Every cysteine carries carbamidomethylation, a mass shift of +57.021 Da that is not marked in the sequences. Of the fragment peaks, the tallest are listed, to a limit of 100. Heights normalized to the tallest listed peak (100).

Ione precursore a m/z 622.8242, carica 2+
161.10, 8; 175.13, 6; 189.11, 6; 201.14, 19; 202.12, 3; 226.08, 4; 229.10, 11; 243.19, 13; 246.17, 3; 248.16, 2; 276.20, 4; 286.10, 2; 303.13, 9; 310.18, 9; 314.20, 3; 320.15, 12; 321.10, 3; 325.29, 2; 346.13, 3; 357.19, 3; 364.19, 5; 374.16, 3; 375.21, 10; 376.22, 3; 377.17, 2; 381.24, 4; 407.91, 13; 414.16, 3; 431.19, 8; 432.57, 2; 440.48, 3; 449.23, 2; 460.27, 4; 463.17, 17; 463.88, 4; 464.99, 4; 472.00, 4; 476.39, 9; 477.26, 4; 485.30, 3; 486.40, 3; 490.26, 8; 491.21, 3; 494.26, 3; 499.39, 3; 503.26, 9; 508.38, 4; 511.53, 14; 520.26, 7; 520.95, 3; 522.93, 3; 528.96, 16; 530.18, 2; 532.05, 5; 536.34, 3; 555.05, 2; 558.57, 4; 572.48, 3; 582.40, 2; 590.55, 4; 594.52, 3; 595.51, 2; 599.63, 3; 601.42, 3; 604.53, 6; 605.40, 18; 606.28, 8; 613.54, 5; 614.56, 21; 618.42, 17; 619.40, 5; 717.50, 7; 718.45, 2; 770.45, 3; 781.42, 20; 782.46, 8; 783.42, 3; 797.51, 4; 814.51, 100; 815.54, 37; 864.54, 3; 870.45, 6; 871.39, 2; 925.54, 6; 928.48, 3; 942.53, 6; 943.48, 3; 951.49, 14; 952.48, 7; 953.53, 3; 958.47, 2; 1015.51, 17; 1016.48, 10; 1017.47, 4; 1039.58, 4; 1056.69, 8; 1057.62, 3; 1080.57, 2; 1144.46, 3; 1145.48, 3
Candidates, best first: {"GMNQPVKDVTR": "firm, 99%"}
Modifications: none
Calculated mass: 1243.6343 Da
Error: -0.4 ppm
Explained intensity: 46%
Bonds covered: 9 of 10
Measured neutral mass: 1243.634 Da
Peak labels: a2 = 161.10 | y1 = 175.13 | b2 = 189.11 | y2 = 276.20 | b3-NH3 = 286.10 | b3 = 303.13 | y5 2+ = 310.18 | y3 = 375.21 | y3 13C = 376.22 | y7 2+ = 407.91 | b4-NH3 = 414.16 | b4 = 431.19 | y4 = 490.26 | y4 13C = 491.21 | y9 2+ = 528.96 | y5 = 618.42 | y5 13C = 619.40 | y6 = 717.50 | y6 13C = 718.45 | y7-NH3 = 797.51 | y7 = 814.51 | y7 13C = 815.54 | b8 = 870.45 | b8 13C = 871.39 | y8-NH3 = 925.54 | y8 = 942.53 | y8 13C = 943.48 | b9-H2O = 951.49 | y9-NH3 = 1039.58 | y9 = 1056.69 | y9 13C = 1057.62

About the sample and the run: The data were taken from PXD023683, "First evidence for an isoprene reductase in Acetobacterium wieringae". The peptides result from digestion with trypsin. Mass spectrometer Orbitrap Fusion Lumos, fragmentation HCD. Fragments were measured at unit resolution, so match them within 0.5 m/z.